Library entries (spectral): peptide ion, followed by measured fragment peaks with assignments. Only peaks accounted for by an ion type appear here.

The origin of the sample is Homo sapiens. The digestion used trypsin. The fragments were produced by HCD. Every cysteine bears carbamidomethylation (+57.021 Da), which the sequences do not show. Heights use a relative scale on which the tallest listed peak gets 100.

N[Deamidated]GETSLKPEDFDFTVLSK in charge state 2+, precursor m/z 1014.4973
```
1. 120.081; 35 = imm F
2. 129.102; 90 = y1-H2O
3. 130.086; 10 = y1-NH3
4. 147.113; 24 = y1
5. 201.124; 11 = int. SL
6. 216.134; 18 = y2-H2O
7. 234.145; 75 = y2
8. 242.186; 15 = int. LK
9. 274.103; 11 = a3
10. 302.098; 36 = b3
11. 342.129; 15 = int. PED
12. 347.228; 56 = y3
13. 385.135; 19 = b4-H2O
14. 403.145; 27 = b4
15. 446.295; 18 = y4
16. 470.223; 10 = b9-H2O^2
17. 472.167; 48 = b5-H2O
18. 490.177; 27 = b5
19. 547.344; 12 = y5
20. 575.267; 15 = a6
21. 585.250; 38 = b6-H2O
22. 603.262; 18 = b6
23. 604.222; 28 = int. PEDFD
24. 667.790; 18 = b12^2
25. 694.412; 24 = y6
26. 751.292; 15 = int. PEDFDF
27. 791.847; 12 = b14^2
28. 1297.628; 100 = y11
29. 1334.571; 38 = b12
30. 1425.722; 21 = y12
```
Confidence: 0.99

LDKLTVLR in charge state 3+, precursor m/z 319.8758
```
1. 175.120; 18 = y1
2. 201.125; 4 = a2
3. 244.130; 19 = int. DK
4. 271.180; 7 = y2-NH3
5. 288.205; 59 = y2
6. 313.874; 8 = precursor-H2O^3
7. 339.204; 8 = b3-H2O
8. 356.746; 8 = y6-NH3^2
9. 357.216; 12 = b3
10. 365.255; 19 = y6^2
11. 387.274; 32 = y3
12. 413.763; 21 = y7-H2O^2
13. 422.768; 100 = y7^2
14. 458.265; 4 = int. DKLT
15. 470.302; 3 = b4
16. 488.322; 60 = y4
17. 553.341; 4 = b5-H2O
18. 571.350; 9 = b5
19. 601.406; 61 = y5
```
Confidence: 0.99